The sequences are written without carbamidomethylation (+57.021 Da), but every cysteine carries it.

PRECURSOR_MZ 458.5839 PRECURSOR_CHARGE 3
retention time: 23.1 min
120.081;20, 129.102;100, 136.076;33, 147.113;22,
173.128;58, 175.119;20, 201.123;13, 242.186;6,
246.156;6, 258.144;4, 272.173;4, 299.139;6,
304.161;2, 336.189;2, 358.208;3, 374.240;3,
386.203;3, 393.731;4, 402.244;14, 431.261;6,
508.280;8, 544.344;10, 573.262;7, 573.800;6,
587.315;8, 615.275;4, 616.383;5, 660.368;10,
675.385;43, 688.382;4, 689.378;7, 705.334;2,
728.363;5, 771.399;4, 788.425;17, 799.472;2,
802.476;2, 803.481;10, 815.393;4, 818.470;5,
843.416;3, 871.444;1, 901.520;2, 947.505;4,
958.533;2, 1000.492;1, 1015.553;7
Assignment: SIGTGGIQDLKER (99%)
Modifications: none | Error: -0.9 ppm | Explained intensity: 30% | Bonds covered: 8 of 12 | Residues whose order the peaks leave open: S1-I2, G6-I7, D9-K11
Ion assignments: 173.128 (a2); 175.119 (y1); 788.425 (y6); 201.123 (b2); 660.368 (y5); 508.280 (y9++); 587.315 (y11++); 1015.553 (y9); 258.144 (b3); 771.399 (y6-NH3); 386.203 (y6-NH3++); 304.161 (y2); 958.533 (y8)

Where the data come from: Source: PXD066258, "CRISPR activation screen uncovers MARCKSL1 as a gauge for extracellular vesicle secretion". Source species: Homo sapiens. Proteins were proteolysed with trypsin. Fragmentation was done with HCD.